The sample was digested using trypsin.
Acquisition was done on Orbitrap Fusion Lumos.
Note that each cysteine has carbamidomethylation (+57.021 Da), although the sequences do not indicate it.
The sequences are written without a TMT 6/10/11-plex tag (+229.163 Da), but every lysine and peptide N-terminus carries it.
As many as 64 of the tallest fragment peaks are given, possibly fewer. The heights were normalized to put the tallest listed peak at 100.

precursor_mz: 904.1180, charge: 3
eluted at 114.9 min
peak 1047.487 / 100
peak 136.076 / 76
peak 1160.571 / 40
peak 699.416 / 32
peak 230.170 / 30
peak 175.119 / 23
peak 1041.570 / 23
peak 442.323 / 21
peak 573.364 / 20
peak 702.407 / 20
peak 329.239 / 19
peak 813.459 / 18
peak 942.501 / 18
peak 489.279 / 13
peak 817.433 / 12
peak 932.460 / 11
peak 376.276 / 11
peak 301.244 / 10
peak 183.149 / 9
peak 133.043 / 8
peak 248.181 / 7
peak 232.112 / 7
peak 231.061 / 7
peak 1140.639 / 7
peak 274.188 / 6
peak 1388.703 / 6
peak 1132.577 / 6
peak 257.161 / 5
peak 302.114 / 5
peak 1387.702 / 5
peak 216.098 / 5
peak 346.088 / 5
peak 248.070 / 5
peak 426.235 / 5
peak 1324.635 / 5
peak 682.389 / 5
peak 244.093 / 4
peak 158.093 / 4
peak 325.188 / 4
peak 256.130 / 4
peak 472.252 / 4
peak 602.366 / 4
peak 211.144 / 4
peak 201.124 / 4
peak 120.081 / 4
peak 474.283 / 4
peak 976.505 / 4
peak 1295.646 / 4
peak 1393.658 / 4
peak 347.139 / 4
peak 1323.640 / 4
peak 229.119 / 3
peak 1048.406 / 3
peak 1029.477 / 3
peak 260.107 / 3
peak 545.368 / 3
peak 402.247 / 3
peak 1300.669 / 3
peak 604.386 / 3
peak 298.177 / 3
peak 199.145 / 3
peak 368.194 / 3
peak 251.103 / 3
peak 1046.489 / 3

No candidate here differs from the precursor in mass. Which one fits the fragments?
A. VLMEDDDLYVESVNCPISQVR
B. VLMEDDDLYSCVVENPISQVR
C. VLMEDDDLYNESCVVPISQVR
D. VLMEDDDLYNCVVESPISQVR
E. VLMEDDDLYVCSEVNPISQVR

B
The counts of b and y ions that match are 16 for A, 21 for B, 16 for C, 16 for D and 18 for E.

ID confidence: 99%
What each peak is: 133.043 imm C(cam), 136.076 imm Y, 158.093 y1-NH3, 175.119 y1, 183.149 internal PI-CO, 199.145 internal VV, 201.124 internal IS, 211.144 internal PI, 216.098 internal SQ, 229.119 internal DL, 230.170 tag ion, 231.061 internal DD, 232.112 internal CV-CO, 244.093 internal EN, 248.070 internal SC, 251.103 internal YS, 257.161 y2-NH3, 260.107 internal CV, 274.188 y2, 298.177 internal PIS, 301.244 a1, 325.188 internal NPI, 329.239 b1, 346.088 internal DDD, 347.139 internal SCV, 402.247 y3, 426.235 internal PISQ, 442.323 b2, 472.252 y4-NH3, 489.279 y4, 545.368 a3, 573.364 b3, 602.366 y5, 682.389 y6-NH3, 699.416 y6, 702.407 b4, 813.459 y7, 817.433 b5, 932.460 b6, 942.501 y8, 1029.477 b7-H2O, 1041.570 y9, 1047.487 b7, 1132.577 a8, 1140.639 y10, 1160.571 b8, 1295.646 a9, 1300.669 y11, 1323.640 b9, 1324.635 b9 isotope, 1387.702 y12, 1388.703 y12 isotope